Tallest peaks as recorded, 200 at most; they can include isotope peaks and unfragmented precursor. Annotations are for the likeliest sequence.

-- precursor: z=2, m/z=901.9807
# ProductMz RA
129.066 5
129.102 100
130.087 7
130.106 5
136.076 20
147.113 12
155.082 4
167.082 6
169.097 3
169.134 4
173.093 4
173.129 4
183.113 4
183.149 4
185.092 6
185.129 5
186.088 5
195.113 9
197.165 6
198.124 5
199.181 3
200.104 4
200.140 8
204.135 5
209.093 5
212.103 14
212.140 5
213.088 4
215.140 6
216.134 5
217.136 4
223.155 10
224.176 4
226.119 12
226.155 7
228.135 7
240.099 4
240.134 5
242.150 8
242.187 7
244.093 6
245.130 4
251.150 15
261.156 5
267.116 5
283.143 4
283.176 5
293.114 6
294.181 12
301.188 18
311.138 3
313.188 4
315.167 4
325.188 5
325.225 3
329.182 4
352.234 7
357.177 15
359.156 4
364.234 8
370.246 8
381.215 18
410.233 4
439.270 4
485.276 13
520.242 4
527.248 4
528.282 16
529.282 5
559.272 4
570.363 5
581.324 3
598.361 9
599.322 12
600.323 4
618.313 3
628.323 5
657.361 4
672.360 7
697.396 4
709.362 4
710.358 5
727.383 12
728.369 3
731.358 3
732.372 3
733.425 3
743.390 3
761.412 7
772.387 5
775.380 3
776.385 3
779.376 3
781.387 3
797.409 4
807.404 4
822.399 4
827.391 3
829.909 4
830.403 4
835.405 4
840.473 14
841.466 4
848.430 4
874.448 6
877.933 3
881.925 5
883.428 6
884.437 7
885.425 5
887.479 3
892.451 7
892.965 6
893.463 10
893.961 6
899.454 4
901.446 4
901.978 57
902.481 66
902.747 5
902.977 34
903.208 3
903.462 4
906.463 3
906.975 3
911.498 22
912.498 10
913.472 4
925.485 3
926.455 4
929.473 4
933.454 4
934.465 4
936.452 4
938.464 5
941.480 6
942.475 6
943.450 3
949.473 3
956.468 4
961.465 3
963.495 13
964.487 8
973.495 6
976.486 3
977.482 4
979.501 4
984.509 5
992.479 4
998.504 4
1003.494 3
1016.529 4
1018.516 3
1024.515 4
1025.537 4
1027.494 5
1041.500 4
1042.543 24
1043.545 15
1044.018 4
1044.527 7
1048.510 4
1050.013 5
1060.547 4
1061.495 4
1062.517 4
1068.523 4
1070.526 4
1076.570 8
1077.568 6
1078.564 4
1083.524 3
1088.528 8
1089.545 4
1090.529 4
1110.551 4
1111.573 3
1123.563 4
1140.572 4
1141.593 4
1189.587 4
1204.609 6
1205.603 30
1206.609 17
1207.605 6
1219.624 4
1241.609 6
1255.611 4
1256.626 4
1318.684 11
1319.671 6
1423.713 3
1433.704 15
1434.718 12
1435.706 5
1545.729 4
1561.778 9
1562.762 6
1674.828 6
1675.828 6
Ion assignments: 129.102 = y1-H2O, 902.481 = precursor++ isotope, 901.978 = precursor++, 902.977 = precursor++ 2nd isotope, 1205.603 = y10, 1042.543 = y9, 911.498 = y8, 136.076 = Imm-Y, 381.215 = y3, 1206.609 = y10 isotope, 528.282 = y4, 1043.545 = y9 isotope, 357.177 = int(LQD), 1433.704 = y12, 840.473 = y7, 963.495 = b8, 485.276 = b4, 294.181 = y2, 599.322 = y5, 727.383 = y6, 147.113 = y1, 1434.718 = y12 isotope, 1318.684 = y11, 912.498 = y8 isotope, 893.463 = precursor-NH3++, 1561.778 = y13, 598.361 = b5, 370.246 = b3, 1076.570 = b9, 242.150 = int(LQ), 761.412 = b6, 892.451 = b7, 352.234 = b3-H2O, 242.187 = b2, 130.087 = y1-NH3, 1674.828 = y14, 893.961 = precursor-NH3++ isotope, 1675.828 = y14 isotope, 244.093 = int(QD), 1077.568 = b9 isotope, 1207.605 = y10 2nd isotope, 874.448 = b7-H2O, 892.965 = precursor-H2O++, 710.358 = y6-NH3, 130.106 = y1-H2O isotope, 772.387 = y13-H2O++, 570.363 = a5, 529.282 = y4 isotope, 185.129 = int(AL), 600.323 = y5 isotope, 520.242 = int(QDLY), 709.362 = y6-H2O, 1078.564 = b9 2nd isotope, 1024.515 = y9-H2O, 200.104 = int(QA), 313.188 = int(ALQ), 224.176 = b2-H2O, 733.425 = a6, 581.324 = b5-NH3, 781.387 = y13++
Possible peptides: {"KLQDLYMALQAFSFK": "confident"}
Modifications: none; Chemical formula: C85H131N19O22S; Precursor mass error: +1.8 ppm; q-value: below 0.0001; From protein: ATP-dependent RNA helicase DHX29 (Dhx29, Q6PGC1); Position in protein: 121-135; Taxon: Mus musculus; Observed mass: 1801.947 Da; Stretches of unproven order: none

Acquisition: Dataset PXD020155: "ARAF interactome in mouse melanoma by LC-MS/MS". Biological source: Mus musculus. Conditions of this sample: strain: NRAS-mutated mouse melanoma cells; material: cultured melanoma cells; medium: HAM F-12 with 10% fetal bovine serum; extract: anti-ARAF immunoprecipitation, on-bead tryptic digest. The proteins had been digested by trypsin. Instrument: Q Exactive HF-X, HCD.